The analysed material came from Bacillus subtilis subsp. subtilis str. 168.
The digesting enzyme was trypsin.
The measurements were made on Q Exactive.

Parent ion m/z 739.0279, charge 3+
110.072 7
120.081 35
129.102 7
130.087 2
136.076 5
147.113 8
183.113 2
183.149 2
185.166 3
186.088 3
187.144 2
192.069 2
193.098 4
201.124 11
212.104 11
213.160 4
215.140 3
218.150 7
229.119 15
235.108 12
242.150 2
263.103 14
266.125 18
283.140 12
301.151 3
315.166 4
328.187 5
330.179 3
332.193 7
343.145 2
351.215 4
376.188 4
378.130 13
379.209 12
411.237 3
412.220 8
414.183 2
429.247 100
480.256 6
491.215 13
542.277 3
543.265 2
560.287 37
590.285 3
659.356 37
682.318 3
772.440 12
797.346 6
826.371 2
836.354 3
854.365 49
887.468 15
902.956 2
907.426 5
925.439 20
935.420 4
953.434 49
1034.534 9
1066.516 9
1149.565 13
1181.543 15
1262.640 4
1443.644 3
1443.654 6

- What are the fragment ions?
  110.072 (immonium H) | 120.081 (immonium F) | 129.102 (y1-18) | 130.087 (y1-17) | 147.113 (y1) | 185.166 (internal VL-28) | 186.088 (internal NA) | 187.144 (internal IT-28) | 201.124 (y2-17) | 212.104 (internal PN) | 213.160 (internal VL) | 215.140 (internal IT) | 218.150 (y2) | 229.119 (internal LD) | 235.108 (internal DF-28) | 263.103 (internal DF) | 266.125 (b3) | 283.140 (internal PNA) | 315.166 (y3-17) | 328.187 (internal VLD) | 330.179 (y6^2+) | 332.193 (y3) | 343.145 (internal MPN) | 351.215 (a4) | 376.188 (internal LDF) | 378.130 (internal DFD) | 379.209 (b4) | 411.237 (y4-18) | 412.220 (y4-17) | 414.183 (internal MPNA) | 429.247 (y4) | 480.256 (b5) | 491.215 (internal LDFD) | 543.265 (y5-17) | 560.287 (y5) | 659.356 (y6) | 682.318 (b7) | 772.440 (y7) | 797.346 (b8) | 826.371 (a9) | 836.354 (b9-18) | 854.365 (b9) | 887.468 (y8) | 925.439 (a10) | 935.420 (b10-18) | 953.434 (b10) | 1034.534 (y9) | 1066.516 (b11) | 1149.565 (y10) | 1181.543 (b12) | 1262.640 (y11) | 1443.644 (b14)

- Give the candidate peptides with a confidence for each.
    AGHITSDDGVLDFDIVMPNAK (confident, 99%)

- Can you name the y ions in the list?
  y1, y2, y3, y4, y5, y6, y7, y8, y9, y10 and y11.

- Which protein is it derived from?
  Organic hydroperoxide resistance protein OhrB (ohrB, P80242), residues 15 to 35.